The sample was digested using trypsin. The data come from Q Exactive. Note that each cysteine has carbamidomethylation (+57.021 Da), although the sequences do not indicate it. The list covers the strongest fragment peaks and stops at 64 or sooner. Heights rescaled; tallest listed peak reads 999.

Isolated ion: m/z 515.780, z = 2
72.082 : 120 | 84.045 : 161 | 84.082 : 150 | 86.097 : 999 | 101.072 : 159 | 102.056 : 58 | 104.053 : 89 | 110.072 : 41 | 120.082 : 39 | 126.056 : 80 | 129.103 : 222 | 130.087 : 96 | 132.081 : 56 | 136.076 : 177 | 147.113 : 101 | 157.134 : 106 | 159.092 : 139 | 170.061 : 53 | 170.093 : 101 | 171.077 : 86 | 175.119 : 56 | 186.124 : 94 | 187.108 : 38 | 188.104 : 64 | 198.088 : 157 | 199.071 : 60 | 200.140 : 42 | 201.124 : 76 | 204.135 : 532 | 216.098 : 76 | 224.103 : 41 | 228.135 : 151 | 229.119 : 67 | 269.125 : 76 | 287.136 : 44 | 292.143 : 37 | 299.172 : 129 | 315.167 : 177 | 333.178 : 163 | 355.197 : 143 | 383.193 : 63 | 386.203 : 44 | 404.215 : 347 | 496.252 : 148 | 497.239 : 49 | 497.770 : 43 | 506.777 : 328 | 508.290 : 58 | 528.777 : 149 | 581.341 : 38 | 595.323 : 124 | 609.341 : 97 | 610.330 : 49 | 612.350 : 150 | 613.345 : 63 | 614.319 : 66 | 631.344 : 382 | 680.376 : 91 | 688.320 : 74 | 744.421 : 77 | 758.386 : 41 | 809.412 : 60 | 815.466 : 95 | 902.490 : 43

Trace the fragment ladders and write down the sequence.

Taking the precursor at m/z 515.780 with its charge of 2+, we get a neutral mass of 1029.545 Da.

From a start of water plus a proton (19.018), the y ions read from the C-terminal end:
y1 147.113: +128.095 = K
y2 204.135: +57.022 = G
y3 333.178: +129.043 = E
y4 404.215: +71.037 = A
y6 631.344: +227.129 = a gap consistent with A + R, or L/I + N, or Q + V
y7 744.421: +113.077 = L/I
y8 815.466: +71.045 = A
y9 902.490: +87.024 = S
Delta mass, final y ion to intact peptide (MH+): 128.06 = Q

Series: b; read from: N-terminus; start: a proton (1.007):
b2 216.098: +215.091 = a gap consistent with N + T, or Q + S
b3 287.136: +71.038 = A

These steps get as far as QSAL[gap 227.129]AEGK, leaving the gaps open. Each L may be isoleucine.

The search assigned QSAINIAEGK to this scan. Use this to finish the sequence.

227.129 = NI (calculated 227.127)
Calculated mass 1029.545 Da; observed 1029.545 Da.

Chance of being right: 0.99
Fragment ions: Imm-E-H2O (84.045); Imm-K-NH3 (84.082); Imm-L/I (86.097); a1 (101.072); Imm-E (102.056); y1-H2O (129.103); y1-NH3 (130.087); y1 (147.113); y2-H2O (186.124); y2-NH3 (187.108); a2 (188.104); b2-H2O (198.088); b2-NH3 (199.071); internal-IN-CO (200.140); y2 (204.135); b2 (216.098); internal-IN (228.135); b3-H2O (269.125); b3 (287.136); internal-AIN (299.172); y3-H2O (315.167); y3 (333.178); b4-NH3 (383.193); y4-H2O (386.203); y4 (404.215); b5-H2O (496.252); b5-NH3 (497.239); prec-H2O²⁺ (506.777); b6-H2O (609.341); y6-NH3 (614.319); y6 (631.344); b7-H2O (680.376); y7 (744.421); b8-H2O (809.412); y8 (815.466); y9 (902.490)